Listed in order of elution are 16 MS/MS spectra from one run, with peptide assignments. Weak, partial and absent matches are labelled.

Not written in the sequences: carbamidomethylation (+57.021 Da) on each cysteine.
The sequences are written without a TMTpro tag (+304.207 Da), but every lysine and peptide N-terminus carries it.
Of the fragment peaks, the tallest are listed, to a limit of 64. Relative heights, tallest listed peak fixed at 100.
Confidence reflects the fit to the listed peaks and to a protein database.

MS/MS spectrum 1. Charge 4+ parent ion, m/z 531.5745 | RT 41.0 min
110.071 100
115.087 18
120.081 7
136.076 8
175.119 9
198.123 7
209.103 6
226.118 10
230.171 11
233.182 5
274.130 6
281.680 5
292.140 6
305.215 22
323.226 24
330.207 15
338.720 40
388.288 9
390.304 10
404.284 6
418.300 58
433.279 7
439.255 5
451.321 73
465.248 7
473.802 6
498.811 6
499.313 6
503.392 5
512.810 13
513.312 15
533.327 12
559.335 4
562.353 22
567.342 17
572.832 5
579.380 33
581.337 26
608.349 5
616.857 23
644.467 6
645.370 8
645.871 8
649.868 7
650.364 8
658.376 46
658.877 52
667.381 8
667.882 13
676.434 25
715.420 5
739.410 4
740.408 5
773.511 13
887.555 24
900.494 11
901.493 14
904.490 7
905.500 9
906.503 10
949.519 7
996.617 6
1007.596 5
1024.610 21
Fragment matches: 110.071: Imm-H, 451.321: y1, 418.300: b1, 658.877: b9-H2O^2 isotope, 658.376: b9-H2O^2, 338.720: y3^2, 579.380: y2, 581.337: b7^2, 676.434: y3, 887.555: b5, 616.857: b8^2, 562.353: y2-NH3, 305.215: tag ion, 1024.610: b6, 513.312: b6^2 isotope, 330.207: y3-NH3^2, 512.810: b6^2, 667.882: b9^2 isotope, 773.511: b4, 226.118: int PQ, 390.304: a1, 667.381: b9^2, 198.123: int PQ-CO, 644.467: b3, 209.103: int HA, 996.617: a6, 608.349: b8-NH3^2, 281.680: y2-NH3^2, 1007.596: b6-NH3, 503.392: a2, 572.832: b7-NH3^2
Candidates:
1) LILENHHATIPQK via the M+1 peak - 0.99
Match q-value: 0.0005
Protein: Pleckstrin homology domain-containing family G member 3 (PLEKHG3, A1L390)

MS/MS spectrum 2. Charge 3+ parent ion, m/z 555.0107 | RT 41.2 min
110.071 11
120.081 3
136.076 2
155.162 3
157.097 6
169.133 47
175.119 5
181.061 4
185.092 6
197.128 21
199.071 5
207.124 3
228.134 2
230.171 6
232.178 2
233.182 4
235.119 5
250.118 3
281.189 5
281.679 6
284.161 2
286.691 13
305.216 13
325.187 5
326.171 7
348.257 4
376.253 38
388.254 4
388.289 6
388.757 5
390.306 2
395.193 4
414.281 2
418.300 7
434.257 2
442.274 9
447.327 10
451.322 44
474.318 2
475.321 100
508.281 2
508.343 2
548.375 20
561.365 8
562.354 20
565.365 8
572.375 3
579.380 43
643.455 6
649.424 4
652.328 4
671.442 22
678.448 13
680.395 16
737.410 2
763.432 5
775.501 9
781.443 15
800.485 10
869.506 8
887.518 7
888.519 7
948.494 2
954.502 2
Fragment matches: 475.321: b2, 169.133: int VP-CO, 451.322: y1, 579.380: y2, 376.253: b1, 671.442: b4, 197.128: int VP, 562.354: y2-NH3, 305.216: tag ion, 678.448: y3, 447.327: a2, 800.485: b5, 775.501: y4, 869.506: b6-H2O, 888.519: b6 isotope, 326.171: int PVE, 887.518: b6, 157.097: int SP-CO, 185.092: int SP, 281.679: y2-NH3^2, 325.187: int PVQ, 388.757: y4^2 isotope, 348.257: a1, 388.254: y4^2, 572.375: b3, 284.161: int SPV, 228.134: int VQ
Candidates:
1) AVPVESPVQK via the M+1 peak - 0.99
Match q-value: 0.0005
Protein: Adenosine 3'-phospho 5'-phosphosulfate transporter 1 (SLC35B2, Q8TB61)

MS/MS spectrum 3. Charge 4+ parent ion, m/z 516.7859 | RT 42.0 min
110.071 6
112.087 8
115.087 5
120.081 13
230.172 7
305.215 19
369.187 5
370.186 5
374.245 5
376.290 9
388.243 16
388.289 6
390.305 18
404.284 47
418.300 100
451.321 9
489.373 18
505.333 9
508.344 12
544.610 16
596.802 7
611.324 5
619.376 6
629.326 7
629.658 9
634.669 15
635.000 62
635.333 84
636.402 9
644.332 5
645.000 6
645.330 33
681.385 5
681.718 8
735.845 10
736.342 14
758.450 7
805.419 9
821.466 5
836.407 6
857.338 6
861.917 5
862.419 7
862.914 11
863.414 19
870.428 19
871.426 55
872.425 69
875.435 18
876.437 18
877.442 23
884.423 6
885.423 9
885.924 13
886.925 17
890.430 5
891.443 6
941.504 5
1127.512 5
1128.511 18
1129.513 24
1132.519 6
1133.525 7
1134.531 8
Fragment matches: 418.300: b1, 645.330: y9^2, 305.215: tag ion, 390.305: a1, 388.243: b4^2, 120.081: Imm-F, 508.344: y2, 505.333: b2, 451.321: y1, 112.087: Imm-R-NH3, 596.802: y8^2, 758.450: b4-NH3, 619.376: b3
Candidates:
1) LSNRPAFMPSEGK + a sodium ion in place of a proton (+21.982 Da) (site open) - 0.70
2) ISNRPAFMPSEGK with a sodium ion in place of a proton (+21.982 Da) (unlocalised) - 0.20

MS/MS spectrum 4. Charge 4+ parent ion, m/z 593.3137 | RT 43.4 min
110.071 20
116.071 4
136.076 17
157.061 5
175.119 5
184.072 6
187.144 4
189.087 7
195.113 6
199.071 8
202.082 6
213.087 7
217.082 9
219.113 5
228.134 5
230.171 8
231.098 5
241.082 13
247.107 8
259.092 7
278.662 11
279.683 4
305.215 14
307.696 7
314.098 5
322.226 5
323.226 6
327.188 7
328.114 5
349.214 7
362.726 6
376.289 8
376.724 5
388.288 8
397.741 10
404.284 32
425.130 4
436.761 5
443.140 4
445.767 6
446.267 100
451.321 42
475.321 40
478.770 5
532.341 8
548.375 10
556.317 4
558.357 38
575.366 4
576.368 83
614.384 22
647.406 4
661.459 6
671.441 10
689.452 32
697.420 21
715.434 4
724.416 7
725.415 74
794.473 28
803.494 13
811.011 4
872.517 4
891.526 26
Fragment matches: 446.267: y5^2, 576.368: b3, 451.321: y1, 475.321: b2, 558.357: b3-H2O, 689.452: b4, 404.284: b1, 794.473: y4, 891.526: y5, 614.384: y2, 697.420: y3, 136.076: Imm-Y, 305.215: tag ion, 241.082: int EE-H2O, 803.494: b5, 671.441: b4-H2O, 548.375: a3, 397.741: y4^2, 217.082: int SE, 199.071: int SE-H2O, 376.289: a1, 247.107: int T[-18.0106]Y, 213.087: int DP, 259.092: int EE, 307.696: y2^2, 189.087: int SE-CO, 349.214: y3^2, 661.459: a4, 202.082: int NS, 195.113: int PP, 184.072: int NS-H2O, 228.134: int LN, 231.098: int EE-CO, 219.113: int T[-18.0106]Y-CO, 872.517: b6-H2O
Candidates:
1) VATLNSEEESDPPT[-18.0106]YK - 0.90
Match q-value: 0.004
Protein: Vigilin (HDLBP, Q00341)

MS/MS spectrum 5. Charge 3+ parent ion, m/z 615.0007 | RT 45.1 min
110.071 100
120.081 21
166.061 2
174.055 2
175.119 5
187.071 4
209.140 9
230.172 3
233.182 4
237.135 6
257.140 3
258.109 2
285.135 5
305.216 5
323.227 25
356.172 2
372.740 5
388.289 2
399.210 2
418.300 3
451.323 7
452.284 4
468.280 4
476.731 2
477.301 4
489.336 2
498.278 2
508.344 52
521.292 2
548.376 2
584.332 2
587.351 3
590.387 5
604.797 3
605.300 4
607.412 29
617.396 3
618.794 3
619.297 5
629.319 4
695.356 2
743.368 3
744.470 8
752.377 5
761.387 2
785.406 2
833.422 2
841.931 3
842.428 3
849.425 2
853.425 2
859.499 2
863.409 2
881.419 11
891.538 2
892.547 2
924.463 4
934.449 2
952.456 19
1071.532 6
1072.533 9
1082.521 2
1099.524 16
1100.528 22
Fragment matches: 110.071: Imm-H, 508.344: y2, 607.412: y3, 120.081: Imm-F, 952.456: b7, 1099.524: b8, 881.419: b6, 209.140: int HV-CO, 744.470: y4, 451.323: y1, 237.135: int HV, 1071.532: a8, 372.740: y4^2, 752.377: b5, 590.387: y3-NH3, 305.216: tag ion, 285.135: int FH, 924.463: a7, 187.071: int GE, 257.140: int FH-CO, 618.794: b9^2, 853.425: a6, 934.449: b7-H2O, 695.356: b4, 521.292: b2, 356.172: int AFH, 892.547: y5 isotope, 863.409: b6-H2O, 891.538: y5, 258.109: int GEA
Candidates:
1) ESSSGEAFHVGK - 0.99
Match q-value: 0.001
Protein: Alpha-2-HS-glycoprotein (AHSG, P12763)

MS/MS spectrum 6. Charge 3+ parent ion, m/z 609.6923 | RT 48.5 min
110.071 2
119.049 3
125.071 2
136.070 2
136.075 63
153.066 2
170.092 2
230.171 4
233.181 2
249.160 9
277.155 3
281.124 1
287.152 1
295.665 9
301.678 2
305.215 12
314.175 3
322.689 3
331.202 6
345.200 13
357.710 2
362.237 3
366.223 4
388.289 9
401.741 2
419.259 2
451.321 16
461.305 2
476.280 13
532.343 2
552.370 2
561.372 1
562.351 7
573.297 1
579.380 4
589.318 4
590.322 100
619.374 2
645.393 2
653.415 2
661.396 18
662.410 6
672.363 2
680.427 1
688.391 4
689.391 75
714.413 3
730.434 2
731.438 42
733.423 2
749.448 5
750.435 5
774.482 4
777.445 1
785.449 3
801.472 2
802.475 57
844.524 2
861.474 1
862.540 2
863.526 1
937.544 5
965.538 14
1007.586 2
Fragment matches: 590.322: b3, 689.391: b4, 136.075: Imm-Y, 802.475: b5, 731.438: y4-H2O, 661.396: a4, 451.321: y1, 965.538: b6, 476.280: b2, 305.215: tag ion, 249.160: int LY-CO, 562.351: y2-NH3, 662.410: y3, 749.448: y4, 937.544: a6, 774.482: a5, 366.223: y4-H2O^2, 579.380: y2, 362.237: b1, 785.449: b5-NH3, 277.155: int LY, 1007.586: y6-H2O, 844.524: y5-H2O, 619.374: y8^2, 733.423: y10^2, 672.363: b4-NH3, 645.393: y3-NH3, 862.540: y5, 561.372: y2-H2O, 573.297: b3-NH3
Candidates:
1) GNNVLYIST[-18.0106]QK - 0.65
2) GNNVLYIS[-18.0106]TQK - 0.25
Protein: U6 snRNA-associated Sm-like protein LSm6 (LSM6, P62312)

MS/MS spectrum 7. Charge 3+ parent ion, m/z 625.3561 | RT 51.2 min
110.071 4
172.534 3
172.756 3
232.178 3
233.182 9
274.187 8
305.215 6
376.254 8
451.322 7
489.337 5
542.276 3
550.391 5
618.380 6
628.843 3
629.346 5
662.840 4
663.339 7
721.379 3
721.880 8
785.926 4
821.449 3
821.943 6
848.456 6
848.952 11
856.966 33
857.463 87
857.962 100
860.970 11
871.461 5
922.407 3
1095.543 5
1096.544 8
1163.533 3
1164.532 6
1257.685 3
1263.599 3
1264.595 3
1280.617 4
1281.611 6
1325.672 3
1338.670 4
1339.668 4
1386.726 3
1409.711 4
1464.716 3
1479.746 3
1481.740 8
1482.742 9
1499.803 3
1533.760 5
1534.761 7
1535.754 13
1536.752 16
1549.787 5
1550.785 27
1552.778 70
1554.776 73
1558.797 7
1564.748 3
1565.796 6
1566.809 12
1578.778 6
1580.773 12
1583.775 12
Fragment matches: no assignments
Candidates: no confident match

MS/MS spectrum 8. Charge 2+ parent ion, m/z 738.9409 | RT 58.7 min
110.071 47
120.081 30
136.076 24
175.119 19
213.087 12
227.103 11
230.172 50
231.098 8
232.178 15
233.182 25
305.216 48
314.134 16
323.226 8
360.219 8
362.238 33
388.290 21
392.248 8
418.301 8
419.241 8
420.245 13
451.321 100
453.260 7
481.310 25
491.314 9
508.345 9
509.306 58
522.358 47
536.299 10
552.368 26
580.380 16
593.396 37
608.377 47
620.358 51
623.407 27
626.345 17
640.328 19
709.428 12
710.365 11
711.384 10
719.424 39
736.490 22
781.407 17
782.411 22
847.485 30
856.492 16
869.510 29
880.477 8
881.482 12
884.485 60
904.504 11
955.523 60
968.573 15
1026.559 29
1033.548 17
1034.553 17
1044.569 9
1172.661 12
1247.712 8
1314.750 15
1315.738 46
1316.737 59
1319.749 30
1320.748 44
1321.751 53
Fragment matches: 451.321: y1, 955.523: b6, 884.485: b5, 509.306: b2, 305.216: tag ion, 608.377: b3, 522.358: y2, 593.396: y3, 362.238: b1, 120.081: Imm-F, 869.510: y5, 1026.559: b7, 481.310: a2, 856.492: a5, 580.380: a3, 968.573: y6
Candidates:
1) GFVEFAAK - 0.98
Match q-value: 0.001
Protein: Paraspeckle component 1 (PSPC1, Q8WXF1)

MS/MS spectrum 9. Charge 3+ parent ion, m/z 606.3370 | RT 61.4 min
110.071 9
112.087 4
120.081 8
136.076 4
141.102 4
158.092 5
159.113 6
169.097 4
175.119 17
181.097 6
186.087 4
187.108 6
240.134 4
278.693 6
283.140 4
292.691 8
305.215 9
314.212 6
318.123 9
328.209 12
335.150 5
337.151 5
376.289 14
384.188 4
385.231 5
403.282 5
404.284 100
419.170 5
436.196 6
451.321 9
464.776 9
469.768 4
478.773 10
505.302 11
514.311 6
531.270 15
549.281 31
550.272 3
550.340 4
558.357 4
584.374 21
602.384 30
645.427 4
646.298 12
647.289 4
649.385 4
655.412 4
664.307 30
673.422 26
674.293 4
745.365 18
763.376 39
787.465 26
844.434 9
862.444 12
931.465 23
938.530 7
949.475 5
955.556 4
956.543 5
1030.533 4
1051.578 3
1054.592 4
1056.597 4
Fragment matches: 404.284: b1, 763.376: y6, 549.281: y4, 602.384: b3, 664.307: y5, 787.465: b5, 673.422: b4, 931.465: y8, 584.374: b3-H2O, 745.365: y6-H2O, 175.119: y1, 531.270: y4-H2O, 376.289: a1, 862.444: y7, 646.298: y5-H2O, 318.123: y2-NH3, 305.215: tag ion, 844.434: y7-H2O, 938.530: b7-NH3, 436.196: y3, 158.092: y1-NH3, 335.150: y2, 419.170: y3-NH3, 955.556: b7, 186.087: int AN, 655.412: b4-H2O, 112.087: Imm-R-NH3, 384.188: int PTAN, 169.097: int VS[-18.0106], 283.140: int NVS[-18.0106], 1030.533: y9, 141.102: int VS[-18.0106]-CO, 645.427: a4
Candidates:
1) VPTANVS[-18.0106]VVDLTCR - 0.85
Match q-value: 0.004
Protein: Glyceraldehyde-3-phosphate dehydrogenase (GAPDH, P04406)

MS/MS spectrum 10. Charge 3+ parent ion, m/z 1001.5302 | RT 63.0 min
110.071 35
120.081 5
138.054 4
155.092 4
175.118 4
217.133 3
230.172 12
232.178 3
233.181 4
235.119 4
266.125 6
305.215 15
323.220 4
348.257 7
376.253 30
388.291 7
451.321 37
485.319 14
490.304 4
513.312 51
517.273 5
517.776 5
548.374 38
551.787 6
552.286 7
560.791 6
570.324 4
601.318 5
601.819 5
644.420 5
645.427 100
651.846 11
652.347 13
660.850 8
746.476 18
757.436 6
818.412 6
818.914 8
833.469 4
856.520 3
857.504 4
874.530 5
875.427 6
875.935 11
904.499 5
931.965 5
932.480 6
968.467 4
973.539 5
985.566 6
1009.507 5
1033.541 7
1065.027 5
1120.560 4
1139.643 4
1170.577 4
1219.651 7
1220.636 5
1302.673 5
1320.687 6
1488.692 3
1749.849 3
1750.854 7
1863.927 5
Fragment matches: 645.427: y3, 513.312: b2, 548.374: y2, 451.321: y1, 110.071: Imm-H, 376.253: b1, 746.476: y4, 305.215: tag ion, 485.319: a2, 652.347: b9-H2O^2 isotope, 875.935: b12^2, 651.846: b9-H2O^2, 660.850: b9^2, 818.914: b11^2 isotope, 348.257: a1, 1750.854: b12, 552.286: b7-H2O^2 isotope, 1033.541: b6, 1219.651: b8, 560.791: b7^2, 932.480: b13^2, 757.436: b4, 818.412: b11^2, 551.787: b7-H2O^2, 266.125: int HQ, 985.566: y6-NH3, 1320.687: b9, 517.776: b6^2 isotope, 517.273: b6^2, 1863.927: b13, 874.530: y5, 120.081: Imm-F, 601.819: b8-H2O^2 isotope, 1065.027: b15^2, 1302.673: b9-H2O, 601.318: b8-H2O^2, 904.499: b5, 1139.643: y7, 1120.560: b7, 570.324: y7^2, 1170.577: b17-H2O^2, 323.220: y3^2, 857.504: y5-NH3, 235.119: int HP, 856.520: y5-H2O
Candidates:
1) AHPFFESVTWEN[+0.9840]LHQQTPPK - 0.95
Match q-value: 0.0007

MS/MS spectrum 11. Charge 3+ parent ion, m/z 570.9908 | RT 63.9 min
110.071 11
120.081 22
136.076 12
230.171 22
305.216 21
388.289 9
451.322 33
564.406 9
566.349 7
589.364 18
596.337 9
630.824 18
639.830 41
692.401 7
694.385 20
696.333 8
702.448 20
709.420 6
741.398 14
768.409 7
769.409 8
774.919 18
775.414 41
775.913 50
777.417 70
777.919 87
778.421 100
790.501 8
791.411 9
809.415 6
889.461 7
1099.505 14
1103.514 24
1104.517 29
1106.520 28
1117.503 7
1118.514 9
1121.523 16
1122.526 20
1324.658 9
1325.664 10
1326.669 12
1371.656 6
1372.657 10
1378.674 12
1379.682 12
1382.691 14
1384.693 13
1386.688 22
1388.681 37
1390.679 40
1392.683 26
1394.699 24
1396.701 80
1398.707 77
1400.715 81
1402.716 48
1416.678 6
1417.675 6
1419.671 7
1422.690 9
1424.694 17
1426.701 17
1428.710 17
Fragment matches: 451.322: y1, 120.081: Imm-F, 305.216: tag ion, 596.337: b3, 889.461: y5, 566.349: y2, 709.420: b4
Candidates:
1) GFSLLATEDK and a sodium ion in place of a proton (+21.982 Da), position not fixed by the fragments - 0.40

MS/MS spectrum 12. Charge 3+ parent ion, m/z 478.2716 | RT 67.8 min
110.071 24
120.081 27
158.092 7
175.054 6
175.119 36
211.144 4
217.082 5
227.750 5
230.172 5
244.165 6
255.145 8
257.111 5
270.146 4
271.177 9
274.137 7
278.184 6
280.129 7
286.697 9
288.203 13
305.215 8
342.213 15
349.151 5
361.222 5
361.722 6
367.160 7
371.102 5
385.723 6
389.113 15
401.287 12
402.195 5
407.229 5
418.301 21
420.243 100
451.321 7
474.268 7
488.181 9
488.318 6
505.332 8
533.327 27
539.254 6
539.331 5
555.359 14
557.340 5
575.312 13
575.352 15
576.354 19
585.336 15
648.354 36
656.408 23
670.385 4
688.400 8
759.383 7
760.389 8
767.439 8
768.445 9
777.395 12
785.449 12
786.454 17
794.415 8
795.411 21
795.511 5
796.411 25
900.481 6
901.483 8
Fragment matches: 420.243: b1, 648.354: b3, 175.119: y1, 533.327: b2, 656.408: y6, 288.203: y2, 785.449: y7, 401.287: y3, 777.395: b4, 271.177: y2-NH3, 505.332: a2, 305.215: tag ion, 767.439: y7-H2O, 158.092: y1-NH3, 759.383: b4-H2O, 488.318: y4, 900.481: y8, 539.331: y5-H2O, 557.340: y5, 270.146: int S[-18.0106]SL
Candidates:
1) DIDEVS[-18.0106]SLLR - 0.75
2) DIDEVSS[-18.0106]LLR - 0.05

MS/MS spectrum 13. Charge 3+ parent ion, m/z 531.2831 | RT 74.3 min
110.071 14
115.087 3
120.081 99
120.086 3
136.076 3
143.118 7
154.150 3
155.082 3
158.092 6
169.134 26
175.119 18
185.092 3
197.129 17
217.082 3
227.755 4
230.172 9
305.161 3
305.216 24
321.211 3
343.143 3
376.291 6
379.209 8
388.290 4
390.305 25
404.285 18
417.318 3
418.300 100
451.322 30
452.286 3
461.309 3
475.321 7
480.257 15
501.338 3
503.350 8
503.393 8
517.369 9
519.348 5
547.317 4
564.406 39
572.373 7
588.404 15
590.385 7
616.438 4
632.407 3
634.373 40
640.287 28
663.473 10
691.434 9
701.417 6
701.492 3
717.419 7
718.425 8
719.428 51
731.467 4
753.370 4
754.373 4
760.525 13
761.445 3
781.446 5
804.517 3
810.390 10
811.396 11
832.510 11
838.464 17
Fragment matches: 418.300: b1, 120.081: Imm-F, 634.373: b3, 640.287: y5, 390.305: a1, 305.216: tag ion, 175.119: y1, 838.464: b5, 480.257: y4, 811.396: y7 isotope, 810.390: y7, 379.209: y3, 158.092: y1-NH3, 781.446: b4, 519.348: b2, 754.373: y6 isotope, 753.370: y6, 305.161: y2-NH3, 501.338: b2-H2O, 217.082: int TD
Candidates:
1) LTDFGLCTGFR via the M+1 peak - 0.99
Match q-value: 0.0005

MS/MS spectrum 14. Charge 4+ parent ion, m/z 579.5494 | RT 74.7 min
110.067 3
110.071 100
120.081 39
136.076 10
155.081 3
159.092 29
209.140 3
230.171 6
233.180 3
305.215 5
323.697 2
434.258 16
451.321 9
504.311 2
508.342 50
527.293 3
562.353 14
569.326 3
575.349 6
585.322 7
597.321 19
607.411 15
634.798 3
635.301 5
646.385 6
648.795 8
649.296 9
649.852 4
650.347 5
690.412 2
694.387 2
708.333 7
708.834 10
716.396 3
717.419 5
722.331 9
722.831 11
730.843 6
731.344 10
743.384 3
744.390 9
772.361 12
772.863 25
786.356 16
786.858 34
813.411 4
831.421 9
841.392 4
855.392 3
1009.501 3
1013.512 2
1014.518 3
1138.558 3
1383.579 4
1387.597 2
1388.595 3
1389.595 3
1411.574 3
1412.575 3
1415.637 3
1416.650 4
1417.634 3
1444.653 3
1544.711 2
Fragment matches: 110.071: Imm-H, 508.342: y2, 120.081: Imm-F, 159.092: Imm-W, 597.321: b2, 434.258: b1, 607.411: y3, 136.076: Imm-Y, 451.321: y1, 831.421: b4, 744.390: b3, 305.215: tag ion, 813.411: b4-H2O, 569.326: a2, 716.396: a3
Candidates:
1) EYFSWEGAFQHVGK plus a sodium ion in place of a proton (+21.982 Da), site not determined - 0.90
Protein: Elongation factor 1-gamma (EEF1G, P26641)

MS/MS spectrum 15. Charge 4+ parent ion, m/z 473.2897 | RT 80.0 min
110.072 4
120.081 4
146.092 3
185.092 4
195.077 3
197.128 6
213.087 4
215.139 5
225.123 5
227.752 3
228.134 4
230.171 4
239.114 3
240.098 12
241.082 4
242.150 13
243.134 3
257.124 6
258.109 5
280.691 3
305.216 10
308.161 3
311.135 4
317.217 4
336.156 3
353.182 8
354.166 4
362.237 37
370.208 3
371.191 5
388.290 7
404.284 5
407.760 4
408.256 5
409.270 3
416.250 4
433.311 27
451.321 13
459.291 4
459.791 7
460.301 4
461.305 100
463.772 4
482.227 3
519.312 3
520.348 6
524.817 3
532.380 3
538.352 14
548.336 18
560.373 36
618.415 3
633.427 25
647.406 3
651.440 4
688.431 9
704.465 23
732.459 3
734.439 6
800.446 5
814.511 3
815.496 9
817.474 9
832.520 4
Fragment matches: no assignments
Candidates: no peptide assigned

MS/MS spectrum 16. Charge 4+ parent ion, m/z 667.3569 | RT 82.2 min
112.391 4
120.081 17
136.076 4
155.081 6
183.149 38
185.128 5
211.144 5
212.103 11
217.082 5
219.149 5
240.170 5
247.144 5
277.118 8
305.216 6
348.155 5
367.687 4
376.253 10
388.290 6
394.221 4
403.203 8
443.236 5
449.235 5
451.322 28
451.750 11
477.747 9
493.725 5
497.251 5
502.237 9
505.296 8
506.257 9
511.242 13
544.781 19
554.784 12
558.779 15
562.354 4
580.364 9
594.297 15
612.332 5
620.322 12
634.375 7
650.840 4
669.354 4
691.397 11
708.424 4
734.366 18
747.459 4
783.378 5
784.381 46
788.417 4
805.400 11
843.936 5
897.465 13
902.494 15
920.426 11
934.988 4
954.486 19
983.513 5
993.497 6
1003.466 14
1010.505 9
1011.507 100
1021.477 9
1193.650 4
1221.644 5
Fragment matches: 451.322: y1, 734.366: b4, 120.081: Imm-F, 902.494: y5, 1003.466: b7-H2O, 620.322: b3, 805.400: b5, 920.426: b6, 451.750: y5^2, 691.397: y3-NH3, 376.253: b1, 1021.477: b7, 580.364: y2, 505.296: b2, 305.216: tag ion, 443.236: y5-NH3^2, 348.155: int FEA, 788.417: y4-NH3, 562.354: y2-H2O, 708.424: y3, 394.221: y4-H2O^2
Candidates:
1) AEDNADTLALVFEAPN[-17.0265]QEK - 0.40

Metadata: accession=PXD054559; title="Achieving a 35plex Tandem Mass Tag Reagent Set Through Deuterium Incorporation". This one is from Homo sapiens. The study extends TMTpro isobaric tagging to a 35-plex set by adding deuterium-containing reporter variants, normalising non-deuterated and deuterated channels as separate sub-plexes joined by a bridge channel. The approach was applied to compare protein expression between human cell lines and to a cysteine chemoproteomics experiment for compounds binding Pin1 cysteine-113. Conditions of this sample: material: cells. Protein cleavage by trypsin. Method used for fragmentation: HCD.